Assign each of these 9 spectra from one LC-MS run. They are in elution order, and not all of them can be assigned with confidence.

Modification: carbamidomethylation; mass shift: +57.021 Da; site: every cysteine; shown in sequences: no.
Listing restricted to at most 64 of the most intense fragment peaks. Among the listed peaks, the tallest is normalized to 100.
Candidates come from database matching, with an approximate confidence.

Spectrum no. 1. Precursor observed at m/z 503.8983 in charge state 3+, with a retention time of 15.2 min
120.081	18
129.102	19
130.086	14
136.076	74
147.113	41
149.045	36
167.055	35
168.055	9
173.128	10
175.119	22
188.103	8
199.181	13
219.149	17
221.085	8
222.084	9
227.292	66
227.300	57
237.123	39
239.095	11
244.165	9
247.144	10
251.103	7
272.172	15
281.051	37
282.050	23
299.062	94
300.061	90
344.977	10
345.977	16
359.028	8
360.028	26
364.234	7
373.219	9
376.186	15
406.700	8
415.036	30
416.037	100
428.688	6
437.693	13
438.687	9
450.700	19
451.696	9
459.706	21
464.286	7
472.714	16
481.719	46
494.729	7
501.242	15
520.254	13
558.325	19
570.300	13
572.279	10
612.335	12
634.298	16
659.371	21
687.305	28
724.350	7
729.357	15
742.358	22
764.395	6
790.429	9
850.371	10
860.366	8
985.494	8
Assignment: LLHSDYM(ox)NM(ox)TPR (90%)
Interpreted peaks: 136.076 is Y immonium, 175.119 is y1, 634.298 is y5, 272.172 is y2, 729.357 is b6, 520.254 is y4, 199.181 is a2, 570.300 is y5-CH4SO, 373.219 is y3, 364.234 is b3

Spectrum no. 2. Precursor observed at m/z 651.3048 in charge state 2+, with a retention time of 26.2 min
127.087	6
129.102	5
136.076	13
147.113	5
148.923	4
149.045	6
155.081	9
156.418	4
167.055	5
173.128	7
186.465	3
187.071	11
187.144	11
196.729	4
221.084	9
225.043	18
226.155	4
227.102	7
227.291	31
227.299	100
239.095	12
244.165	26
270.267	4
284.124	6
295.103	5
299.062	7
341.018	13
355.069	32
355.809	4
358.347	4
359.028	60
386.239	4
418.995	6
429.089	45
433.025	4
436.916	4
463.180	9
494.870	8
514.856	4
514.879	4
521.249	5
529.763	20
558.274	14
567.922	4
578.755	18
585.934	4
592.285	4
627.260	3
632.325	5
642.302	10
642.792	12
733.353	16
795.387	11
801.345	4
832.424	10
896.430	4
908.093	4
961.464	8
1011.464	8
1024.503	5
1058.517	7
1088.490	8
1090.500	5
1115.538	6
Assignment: GEGPEVDM(ox)NLPK (99%)
Interpreted peaks: 244.165 is y2, 529.763 is y9++, 733.353 is y6, 558.274 is y10++, 642.792 is p-NH3++, 187.071 is b2, 832.424 is y7, 642.302 is p-H2O++, 961.464 is y8, 1058.517 is y9, 284.124 is internal EGP, 1115.538 is y10, 147.113 is y1, 129.102 is y1-H2O, 521.249 is y9-NH3++, 226.155 is y2-H2O

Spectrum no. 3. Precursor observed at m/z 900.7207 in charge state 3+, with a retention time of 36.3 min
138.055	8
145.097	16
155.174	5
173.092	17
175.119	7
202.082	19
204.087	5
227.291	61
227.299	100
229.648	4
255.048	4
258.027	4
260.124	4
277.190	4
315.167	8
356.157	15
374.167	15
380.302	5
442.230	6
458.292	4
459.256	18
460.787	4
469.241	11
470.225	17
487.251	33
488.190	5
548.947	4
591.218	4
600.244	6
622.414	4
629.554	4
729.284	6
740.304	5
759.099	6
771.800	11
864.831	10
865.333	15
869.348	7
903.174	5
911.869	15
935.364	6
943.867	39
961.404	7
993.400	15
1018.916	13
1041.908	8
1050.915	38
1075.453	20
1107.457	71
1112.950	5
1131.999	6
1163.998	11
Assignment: TASNIIDVSAADSQGM(ox)EQHEYM(ox)DR (99%)
Interpreted peaks: 1107.457 is y19++, 943.867 is y16++, 1050.915 is y18++, 487.251 is b5, 1075.453 is y19-CH4SO++, 202.082 is internal SN, 459.256 is a5, 173.092 is b2, 470.225 is b5-NH3, 145.097 is a2, 374.167 is b4, 911.869 is y16-CH4SO++, 356.157 is b4-H2O, 993.400 is y17++, 865.333 is y14++ isotope, 1018.916 is y18-CH4SO++, 771.800 is y12++, 469.241 is b5-H2O, 1163.998 is y20++, 864.831 is y14++, 1041.908 is y18-H2O++, 315.167 is internal SNI, 175.119 is y1, 961.404 is y17-CH4SO++, 729.284 is y5, 1131.999 is y20-CH4SO++, 600.244 is y4, 260.124 is b3

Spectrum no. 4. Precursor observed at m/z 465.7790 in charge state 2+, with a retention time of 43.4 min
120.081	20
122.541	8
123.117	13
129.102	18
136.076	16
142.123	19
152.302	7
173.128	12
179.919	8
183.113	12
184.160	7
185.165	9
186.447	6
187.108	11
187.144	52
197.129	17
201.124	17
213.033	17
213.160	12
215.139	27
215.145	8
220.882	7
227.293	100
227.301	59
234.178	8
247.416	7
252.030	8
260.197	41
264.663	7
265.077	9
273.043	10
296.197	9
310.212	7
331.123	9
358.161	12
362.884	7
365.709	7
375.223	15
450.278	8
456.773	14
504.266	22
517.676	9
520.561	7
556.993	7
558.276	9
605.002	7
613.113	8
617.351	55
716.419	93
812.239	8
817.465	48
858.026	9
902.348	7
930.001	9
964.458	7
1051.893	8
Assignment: LTVLEDLK (99%)
Interpreted peaks: 716.419 is y6, 617.351 is y5, 187.144 is a2, 817.465 is y7, 260.197 is y2, 215.139 is b2, 504.266 is y4, 129.102 is y1-H2O, 197.129 is b2-H2O, 201.124 is internal TV, 375.223 is y3, 456.773 is p-H2O++, 213.160 is internal VL, 183.113 is internal TV-H2O, 173.128 is internal TV-CO, 358.161 is internal LED, 296.197 is b3-H2O, 185.165 is internal VL-CO

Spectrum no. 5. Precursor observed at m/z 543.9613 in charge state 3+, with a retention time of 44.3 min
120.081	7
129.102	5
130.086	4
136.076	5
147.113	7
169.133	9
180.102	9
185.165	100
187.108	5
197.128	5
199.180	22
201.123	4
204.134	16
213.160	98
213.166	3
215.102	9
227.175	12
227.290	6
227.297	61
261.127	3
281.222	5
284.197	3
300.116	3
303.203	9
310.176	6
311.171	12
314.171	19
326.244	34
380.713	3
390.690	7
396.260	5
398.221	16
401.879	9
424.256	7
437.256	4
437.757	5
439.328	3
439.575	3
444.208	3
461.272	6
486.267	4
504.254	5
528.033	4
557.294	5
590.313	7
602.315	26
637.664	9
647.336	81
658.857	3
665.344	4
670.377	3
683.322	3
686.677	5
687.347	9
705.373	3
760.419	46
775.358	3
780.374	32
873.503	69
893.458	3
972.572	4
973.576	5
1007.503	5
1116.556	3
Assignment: VDVIPVNLPGEHGQR (90%)
Interpreted peaks: 780.374 is y7, 602.315 is y11++, 314.171 is b3, 215.102 is b2, 390.690 is y7++, 1007.503 is y9, 504.254 is y9++, 187.108 is a2, 893.458 is y8, 658.857 is y12++, 439.575 is y12+++, 683.322 is y6
Likely co-fragmented peptide: LVLLGESAVGK/2 at m/z 543.33, with 147.113 is y1, 204.134 is y2, 213.160 is b2, 303.203 is y3, 326.244 is b3, 439.328 is b4, 461.272 is y5, 590.313 is y6, 647.336 is y7, 760.419 is y8, 873.503 is y9, 972.572 is y10

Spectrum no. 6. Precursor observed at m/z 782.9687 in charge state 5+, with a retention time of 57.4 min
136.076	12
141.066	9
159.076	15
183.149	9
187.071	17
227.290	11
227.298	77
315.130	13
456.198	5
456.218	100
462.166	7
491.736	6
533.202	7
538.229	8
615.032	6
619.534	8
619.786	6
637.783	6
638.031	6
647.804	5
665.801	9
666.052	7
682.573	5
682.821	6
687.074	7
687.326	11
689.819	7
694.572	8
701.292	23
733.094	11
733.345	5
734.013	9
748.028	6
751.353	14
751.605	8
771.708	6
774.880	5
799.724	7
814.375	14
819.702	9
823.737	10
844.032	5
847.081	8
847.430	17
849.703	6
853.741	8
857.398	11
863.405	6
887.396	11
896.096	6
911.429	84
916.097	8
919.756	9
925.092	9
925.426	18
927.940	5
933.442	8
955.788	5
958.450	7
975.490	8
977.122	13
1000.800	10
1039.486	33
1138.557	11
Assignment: GEQM(ox)ASYFGHSVAVTDVNGDGRHDLLVGAPLYM(ox)ESR (90%)
Interpreted peaks: 456.218 is y7++, 911.429 is y7, 1039.486 is y9, 701.292 is y5, 925.426 is b26+++ isotope, 187.071 is b2, 847.430 is y7-CH4SO, 159.076 is a2, 814.375 is y6, 315.130 is b3, 977.122 is b28+++, 136.076 is Y immonium, 1138.557 is y10, 887.396 is b25+++, 1000.800 is b29+++, 925.092 is b26+++, 538.229 is y4, 975.490 is y27+++, 462.166 is b4, 533.202 is b5, 849.703 is b24+++, 491.736 is y8++

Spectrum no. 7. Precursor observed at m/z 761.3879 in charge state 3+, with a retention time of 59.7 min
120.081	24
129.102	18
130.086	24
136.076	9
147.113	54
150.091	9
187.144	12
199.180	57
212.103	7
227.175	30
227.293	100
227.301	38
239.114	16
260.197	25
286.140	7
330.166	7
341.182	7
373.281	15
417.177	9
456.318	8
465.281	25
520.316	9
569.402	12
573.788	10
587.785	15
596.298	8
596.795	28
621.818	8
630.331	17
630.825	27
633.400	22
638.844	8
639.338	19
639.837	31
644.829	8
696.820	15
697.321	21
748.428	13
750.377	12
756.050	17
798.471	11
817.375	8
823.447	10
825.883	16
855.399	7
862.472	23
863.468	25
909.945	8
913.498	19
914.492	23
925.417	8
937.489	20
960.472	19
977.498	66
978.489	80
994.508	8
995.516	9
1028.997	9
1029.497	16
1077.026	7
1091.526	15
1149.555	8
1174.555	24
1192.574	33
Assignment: unidentified

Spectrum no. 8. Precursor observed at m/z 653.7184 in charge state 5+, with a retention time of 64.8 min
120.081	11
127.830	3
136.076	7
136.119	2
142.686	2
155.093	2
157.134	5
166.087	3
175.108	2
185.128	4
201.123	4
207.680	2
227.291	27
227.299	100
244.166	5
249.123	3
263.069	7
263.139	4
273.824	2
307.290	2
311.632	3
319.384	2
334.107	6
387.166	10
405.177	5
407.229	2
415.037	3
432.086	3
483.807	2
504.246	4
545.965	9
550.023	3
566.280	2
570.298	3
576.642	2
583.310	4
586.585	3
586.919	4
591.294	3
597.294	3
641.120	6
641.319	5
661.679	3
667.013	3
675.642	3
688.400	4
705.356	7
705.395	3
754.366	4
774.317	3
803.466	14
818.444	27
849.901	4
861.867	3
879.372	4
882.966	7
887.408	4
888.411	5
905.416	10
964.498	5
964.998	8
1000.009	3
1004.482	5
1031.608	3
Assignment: FFDHSGTLVM(ox)DAYEPEISRLHDSLAIER (90%)
Interpreted peaks: 818.444 is y14++, 120.081 is F immonium, 905.416 is b8, 545.965 is y14+++, 964.998 is y16++ isotope, 136.076 is Y immonium, 882.966 is y15++, 705.356 is y18+++, 334.107 is internal M(ox)DA, 1004.482 is b9, 964.498 is y16++, 754.366 is y19+++, 688.400 is y6, 887.408 is b8-H2O, 667.013 is y17+++, 705.395 is y12++, 774.317 is b7-H2O, 1000.009 is y17++

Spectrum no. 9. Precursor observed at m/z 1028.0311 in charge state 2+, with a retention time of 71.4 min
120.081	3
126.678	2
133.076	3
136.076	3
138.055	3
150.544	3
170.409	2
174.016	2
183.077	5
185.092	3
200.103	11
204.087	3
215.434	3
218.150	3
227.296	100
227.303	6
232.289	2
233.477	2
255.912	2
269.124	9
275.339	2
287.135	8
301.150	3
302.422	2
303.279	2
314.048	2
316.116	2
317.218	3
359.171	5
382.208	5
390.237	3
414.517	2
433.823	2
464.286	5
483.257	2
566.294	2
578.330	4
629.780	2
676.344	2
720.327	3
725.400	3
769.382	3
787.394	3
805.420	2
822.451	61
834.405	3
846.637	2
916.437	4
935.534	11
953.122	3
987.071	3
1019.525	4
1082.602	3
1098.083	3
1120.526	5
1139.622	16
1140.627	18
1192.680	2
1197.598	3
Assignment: AQSLTTGQEGFIPFNFVAK (99%)
Interpreted peaks: 822.451 is y7, 1140.627 is y10 isotope, 1139.622 is y10, 200.103 is b2, 935.534 is y8, 269.124 is b3-H2O, 287.135 is b3, 382.208 is b4-H2O, 1120.526 is b11, 359.171 is internal PFN, 464.286 is y4, 183.077 is b2-NH3, 1019.525 is p-NH3++, 578.330 is y5, 916.437 is b9, 317.218 is y3, 218.150 is y2, 1082.602 is y9, 120.081 is F immonium, 725.400 is y6, 769.382 is b8-H2O, 787.394 is b8, 483.257 is b5-H2O, 805.420 is y7-NH3, 676.344 is internal PFNFVA

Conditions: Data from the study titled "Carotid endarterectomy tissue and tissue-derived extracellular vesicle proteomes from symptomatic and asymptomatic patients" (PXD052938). Species sampled: Homo sapiens. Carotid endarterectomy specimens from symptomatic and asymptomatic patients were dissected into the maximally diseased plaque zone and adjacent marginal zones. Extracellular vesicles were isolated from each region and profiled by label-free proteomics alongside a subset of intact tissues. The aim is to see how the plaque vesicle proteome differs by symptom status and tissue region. Peptides were generated by digestion with trypsin. Spectra were acquired by HCD fragmentation; the instrument was Orbitrap Exploris 480.